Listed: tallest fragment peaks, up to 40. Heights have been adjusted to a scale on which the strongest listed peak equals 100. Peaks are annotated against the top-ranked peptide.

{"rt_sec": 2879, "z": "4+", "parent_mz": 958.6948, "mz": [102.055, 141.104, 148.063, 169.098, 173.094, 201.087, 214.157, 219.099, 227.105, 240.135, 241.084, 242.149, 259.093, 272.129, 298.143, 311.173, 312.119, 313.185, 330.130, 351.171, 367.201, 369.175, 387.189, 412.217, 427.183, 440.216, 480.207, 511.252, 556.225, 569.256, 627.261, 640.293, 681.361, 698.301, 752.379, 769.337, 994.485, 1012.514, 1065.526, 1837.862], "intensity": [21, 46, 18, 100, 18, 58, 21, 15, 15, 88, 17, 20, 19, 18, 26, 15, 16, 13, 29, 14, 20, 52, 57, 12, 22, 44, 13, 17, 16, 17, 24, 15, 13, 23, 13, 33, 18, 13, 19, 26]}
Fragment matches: 148.063 = y1 | 219.099 = y2 | 387.189 = y4 | 242.149 = b2 | 313.185 = b3 | 1012.514 = b11 | 1837.862 = b19 | 201.087 = y2-H2O | 272.129 = y3-H2O | 369.175 = y4-H2O | 440.216 = y5-H2O | 569.256 = y6-H2O | 698.301 = y7-H2O | 769.337 = y8-H2O | 367.201 = b4-NH3 | 681.361 = b7-NH3 | 752.379 = b8-NH3 | 412.217 = b9-NH3++ | 994.485 = b11-H2O | 1065.526 = b12-H2O | 214.157 = a2 | 141.104 = internal AP-CO | 169.098 = internal AP | 227.105 = internal PE | 240.135 = internal APA | 241.084 = internal EE-H2O | 259.093 = internal EE | 298.143 = internal PEA | 311.173 = internal APAA | 312.119 = internal EAE-H2O | 330.130 = internal EAE | 427.183 = internal PEAE | 511.252 = internal PAAAEA | 556.225 = internal PEAEE | 627.261 = internal PEAEEA | 102.055 = imm. E
Suggested sequence: QLAAAKDAAGDAKPEAEEAPAAAEAEEAPAAEAEEAPAAE
Assignment confidence: 60%
Runners-up: n/a
Neutral mass: 3830.750 Da

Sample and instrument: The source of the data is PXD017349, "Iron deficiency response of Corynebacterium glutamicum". Source species: Corynebacterium glutamicum ATCC 13032. Peptides were produced with trypsin as the protease. Instrument | TripleTOF 6600.